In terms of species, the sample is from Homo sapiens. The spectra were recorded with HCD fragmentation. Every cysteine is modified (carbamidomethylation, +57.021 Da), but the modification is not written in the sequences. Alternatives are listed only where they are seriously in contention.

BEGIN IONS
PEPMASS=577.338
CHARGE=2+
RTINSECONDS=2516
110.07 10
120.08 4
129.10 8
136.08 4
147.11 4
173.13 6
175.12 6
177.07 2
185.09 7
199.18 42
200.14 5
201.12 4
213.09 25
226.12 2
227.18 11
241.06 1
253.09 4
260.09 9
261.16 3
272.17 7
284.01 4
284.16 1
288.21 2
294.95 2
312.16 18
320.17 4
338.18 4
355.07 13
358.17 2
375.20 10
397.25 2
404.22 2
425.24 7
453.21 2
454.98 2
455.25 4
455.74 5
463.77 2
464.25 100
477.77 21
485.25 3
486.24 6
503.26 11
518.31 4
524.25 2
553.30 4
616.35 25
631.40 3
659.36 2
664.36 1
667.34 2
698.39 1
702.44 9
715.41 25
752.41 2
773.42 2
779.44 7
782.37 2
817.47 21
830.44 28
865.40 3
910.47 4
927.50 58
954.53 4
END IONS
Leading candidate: LIPDVLQNNK - confident
PTMs: none; Formula: C51H88N14O16; Calculated monoisotopic mass: 1152.6503 Da; Share of listed intensity explained: 69%; Protein: Probable guanine nucleotide exchange factor MCF2L2 (MCF2L2, Q86YR7); Residues: 657-666; Observed mass: 1152.661 Da; Order not shown by the fragments: none
Fragment ions:
mz,ion
129.10,y1-H2O
147.11,y1
185.09,internal PD-CO
199.18,a2
213.09,internal PD
227.18,b2
261.16,y2
312.16,internal PDV
358.17,y3-NH3
375.20,y3
425.24,internal IPDV
455.25,y8-H2O(2+)
455.74,y8-NH3(2+)
464.25,y8(2+)
485.25,y4-H2O
486.24,y4-NH3
503.26,y4
553.30,internal PDVLQ
616.35,y5
698.39,y6-NH3
715.41,y6
830.44,y7
910.47,y8-NH3
927.50,y8